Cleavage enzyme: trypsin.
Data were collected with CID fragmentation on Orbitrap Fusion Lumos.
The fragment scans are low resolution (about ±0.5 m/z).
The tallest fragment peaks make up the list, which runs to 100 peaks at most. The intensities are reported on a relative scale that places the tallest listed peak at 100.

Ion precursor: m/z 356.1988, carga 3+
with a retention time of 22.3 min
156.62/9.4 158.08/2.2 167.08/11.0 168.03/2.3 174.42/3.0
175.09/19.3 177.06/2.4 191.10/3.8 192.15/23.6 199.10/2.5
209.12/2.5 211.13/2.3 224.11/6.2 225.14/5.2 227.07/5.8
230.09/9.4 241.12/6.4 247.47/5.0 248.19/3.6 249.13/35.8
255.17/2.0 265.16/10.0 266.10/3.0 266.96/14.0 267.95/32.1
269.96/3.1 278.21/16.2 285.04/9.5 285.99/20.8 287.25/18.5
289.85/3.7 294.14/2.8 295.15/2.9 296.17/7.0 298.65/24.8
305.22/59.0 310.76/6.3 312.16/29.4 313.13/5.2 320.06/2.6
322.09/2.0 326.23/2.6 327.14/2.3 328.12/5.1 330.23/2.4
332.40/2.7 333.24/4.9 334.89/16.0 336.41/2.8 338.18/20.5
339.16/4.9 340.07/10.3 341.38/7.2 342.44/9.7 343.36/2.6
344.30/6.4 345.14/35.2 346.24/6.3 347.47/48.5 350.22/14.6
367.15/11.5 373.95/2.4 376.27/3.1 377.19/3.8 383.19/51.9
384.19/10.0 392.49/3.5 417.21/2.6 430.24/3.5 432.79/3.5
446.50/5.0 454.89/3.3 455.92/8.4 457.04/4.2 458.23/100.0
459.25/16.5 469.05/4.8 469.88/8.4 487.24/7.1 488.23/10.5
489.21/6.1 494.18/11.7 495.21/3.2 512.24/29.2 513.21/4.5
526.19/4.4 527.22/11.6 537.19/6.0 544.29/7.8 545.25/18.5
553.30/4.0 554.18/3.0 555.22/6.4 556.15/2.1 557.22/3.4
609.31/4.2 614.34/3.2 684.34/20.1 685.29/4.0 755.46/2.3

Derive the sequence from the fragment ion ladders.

Precursor m/z 356.1988 at 3+ works out to 1065.575 Da neutral mass.

Reading from the C-terminal end, the y series starts at water plus a proton (19.018):
y1 175.09: +156.07 = R
y2 312.16: +137.07 = H
y3 383.19: +71.03 = A
y4 512.24: +129.05 = E
y5 609.31: +97.07 = P
Remainder from the last y ion to MH+: 457.27 = possibly D + L/I, or E + V, or M + P, or N + N, after taking off the terminal +229.16

With a proton (1.007) as the starting point, the b ladder from the N-terminus reads:
b1 345.14: +344.13 = D with the terminal +229.16
b2 458.23: +113.09 = L/I
b3 555.22: +96.99 = P
b4 684.34: +129.12 = E
b5 755.46: +71.12 = A
From: last b ion; to: whole peptide (MH+ - H2O); difference: 293.11 = possibly H + R

The matched peptide reads (tmt)-DLPEAHR and has a calculated mass of 1065.577 Da. The mass differences alone cannot distinguish L from I.

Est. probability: 0.99
Fragment assignments:
* 458.23 = b2+
* 305.22 = y5++
* 383.19 = y3+
* 345.14 = b1+
* 312.16 = y2+
* 512.24 = y4+
* 192.15 = y3++
* 684.34 = b4+
* 175.09 = y1+
* 459.25 = b2+ iso1
* 350.22 = p-H2O+++
* 494.18 = y4-H2O+
* 527.22 = a3+
* 384.19 = y3+ iso1
* 156.62 = y2++
* 555.22 = b3+
* 513.21 = y4+ iso1
* 609.31 = y5+
* 685.29 = b4+ iso1
* 430.24 = a2+
* 755.46 = b5+
* 556.15 = b3+ iso1